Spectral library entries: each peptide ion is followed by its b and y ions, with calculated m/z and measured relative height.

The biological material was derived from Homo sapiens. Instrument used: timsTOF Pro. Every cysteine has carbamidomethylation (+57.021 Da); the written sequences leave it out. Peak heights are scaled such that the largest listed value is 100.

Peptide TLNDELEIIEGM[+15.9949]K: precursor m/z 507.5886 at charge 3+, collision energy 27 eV
215.139 100 b2
297.152 49 y5++
444.209 30 b4
480.212 97 y4
573.251 41 b5
593.296 35 y5
686.336 39 b6
706.380 27 y6
710.355 21 y12++
815.378 29 b7
835.423 24 y7

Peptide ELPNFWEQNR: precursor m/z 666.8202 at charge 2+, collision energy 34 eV
289.162 100 y2
546.263 33 y4
601.298 43 b5
732.342 58 y5
879.411 48 y6
993.454 67 y7
1090.506 5 y8

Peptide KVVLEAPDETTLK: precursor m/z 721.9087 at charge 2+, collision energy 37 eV
228.171 100 b2
361.245 78 y3
440.323 59 b4
462.292 80 y4
569.366 59 b5
591.335 66 y5
640.403 74 b6
706.362 62 y6
803.415 33 y7
852.483 100 b8
874.452 78 y8
1003.494 41 y9
1116.578 96 y10
1183.620 84 b11
1215.647 57 y11
1314.715 49 y12

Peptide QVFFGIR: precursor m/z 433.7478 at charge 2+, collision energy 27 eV
288.203 100 y2
345.224 43 y3
492.293 10 y4
639.361 80 y5
738.430 100 y6

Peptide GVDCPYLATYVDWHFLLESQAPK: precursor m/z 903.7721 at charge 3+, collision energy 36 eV
315.203 53 y3
432.155 75 b4
529.208 40 b5
530.293 38 y5
585.319 100 y10++
659.336 24 y6
678.359 71 y11++
692.271 82 b6
772.420 57 y7
805.355 55 b7
876.392 29 b8
917.462 67 y15++
952.981 36 y16++
1009.523 62 y17++
1032.572 31 y9
1090.511 21 b18++
1091.054 74 y18++
1139.581 68 y19++
1140.503 21 b10
1169.631 49 y10
1219.596 61 y20++
1277.110 53 y21++

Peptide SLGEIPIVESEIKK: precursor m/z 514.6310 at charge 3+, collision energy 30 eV
275.208 65 y2
387.187 33 b4
500.271 77 b5
517.334 54 y4
521.811 78 y9++
578.353 67 y10++
597.324 47 b6
604.366 61 y5
671.385 72 y12++
733.409 100 y6
832.477 36 y7
945.562 63 y8
1042.614 51 y9
1155.698 30 y10

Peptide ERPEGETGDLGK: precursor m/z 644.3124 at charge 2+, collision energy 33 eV
286.151 43 b2
590.314 100 y6
698.310 57 b6
856.380 47 b8
971.406 59 b9

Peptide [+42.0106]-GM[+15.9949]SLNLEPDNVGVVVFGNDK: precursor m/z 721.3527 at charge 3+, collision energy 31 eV
376.183 56 y3
433.204 45 y4
580.273 100 y5
679.341 69 y6
680.349 30 y13++
778.409 53 y7
877.478 27 y8
934.499 74 y9
1033.568 46 y10
1147.611 51 y11
1359.690 55 y13

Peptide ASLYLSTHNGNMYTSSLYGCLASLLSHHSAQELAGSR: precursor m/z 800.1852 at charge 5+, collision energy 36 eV
390.210 49 y4
435.224 43 b4
579.781 48 b11++
640.311 28 y12++
645.301 12 b12++
696.853 45 y13++
760.395 18 y7
777.356 31 b14++
796.911 57 y15++
831.432 38 y8
832.429 5 y16++
864.388 57 b16++
873.446 40 b8
888.971 35 y17++
918.464 35 y9
968.987 54 y18++
997.497 40 y19++
1055.523 26 y10
1079.029 64 y20++
1158.554 36 b11
1179.087 54 y22++
1203.049 46 b22++
1273.127 62 y24++
1279.614 6 y12
1289.594 100 b12
1392.698 19 y13
1505.782 20 y14

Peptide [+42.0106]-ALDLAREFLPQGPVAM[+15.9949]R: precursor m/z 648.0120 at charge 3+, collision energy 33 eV
342.166 65 b3
436.226 31 y8++
455.250 31 b4
744.393 100 y13++
800.935 33 y14++
811.431 25 b7
871.445 47 y8
914.991 76 y16++
958.499 80 b8